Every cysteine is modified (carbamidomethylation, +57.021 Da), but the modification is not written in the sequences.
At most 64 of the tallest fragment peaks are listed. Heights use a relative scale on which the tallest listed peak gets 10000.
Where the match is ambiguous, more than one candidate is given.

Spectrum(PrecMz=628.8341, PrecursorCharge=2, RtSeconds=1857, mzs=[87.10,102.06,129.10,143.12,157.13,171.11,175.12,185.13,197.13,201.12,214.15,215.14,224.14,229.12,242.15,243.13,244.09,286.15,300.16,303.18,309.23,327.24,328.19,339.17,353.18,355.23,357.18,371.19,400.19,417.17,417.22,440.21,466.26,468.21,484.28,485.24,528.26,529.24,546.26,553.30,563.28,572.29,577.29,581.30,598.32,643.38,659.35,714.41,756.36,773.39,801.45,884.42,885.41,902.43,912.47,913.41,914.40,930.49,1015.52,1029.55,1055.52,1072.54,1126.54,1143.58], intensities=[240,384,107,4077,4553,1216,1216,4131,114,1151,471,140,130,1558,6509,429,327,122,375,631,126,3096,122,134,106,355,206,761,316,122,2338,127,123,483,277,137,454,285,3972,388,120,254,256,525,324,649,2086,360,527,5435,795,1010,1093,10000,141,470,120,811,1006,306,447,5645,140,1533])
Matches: {"LAGIENLENQR": "99%"}
Modified residues: none | Calculated mass: 1255.6521 Da | Precursor error: +1.3 ppm | Explained intensity: 88% | Bond coverage: 10 of 10 | Protein: Penicillin-binding protein 1B (mrcB, A0A6L9JU33) | Residues: 180-190 | Precursor neutral mass: 1255.654 Da | Order not shown by the fragments: none
Explained peaks:
- 175.12: y1
- 303.18: y2
- 417.22: y3
- 546.26: y4
- 659.35: y5
- 773.39: y6
- 902.43: y7
- 1015.52: y8
- 1072.54: y9
- 1143.58: y10
- 572.29: y10^2
- 185.13: b2
- 242.15: b3
- 355.23: b4
- 484.28: b5
- 598.32: b6
- 286.15: y2-NH3
- 400.19: y3-NH3
- 528.26: y4-H2O
- 529.24: y4-NH3
- 756.36: y6-NH3
- 884.42: y7-H2O
- 885.41: y7-NH3
- 1126.54: y10-NH3
- 563.28: y10-H2O^2
- 224.14: b3-H2O
- 466.26: b5-H2O
- 581.30: b6-NH3
- 157.13: a2
- 214.15: a3
- 327.24: a4
- 143.12: internal GI-CO
- 171.11: internal GI
- 215.14: internal IE-CO
- 243.13: internal IE
- 244.09: internal EN
- 300.16: internal GIE
- 339.17: internal IEN-H2O
- 357.18: internal IEN
- 371.19: internal AGIE
- 485.24: internal LENQ
- 102.06: immonium E
Probable co-eluting peptide: DLVESAPNATLK (2+, m/z 629.34): b2 229.12, b3 328.19, y6 643.38, y7 714.41, y8 801.45, y9 930.49, y10 1029.55

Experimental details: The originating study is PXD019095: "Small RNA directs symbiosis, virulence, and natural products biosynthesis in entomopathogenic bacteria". The material is from Photorhabdus laumondii. The proteins were cleaved with trypsin. For these measurements the instrument was Q Exactive.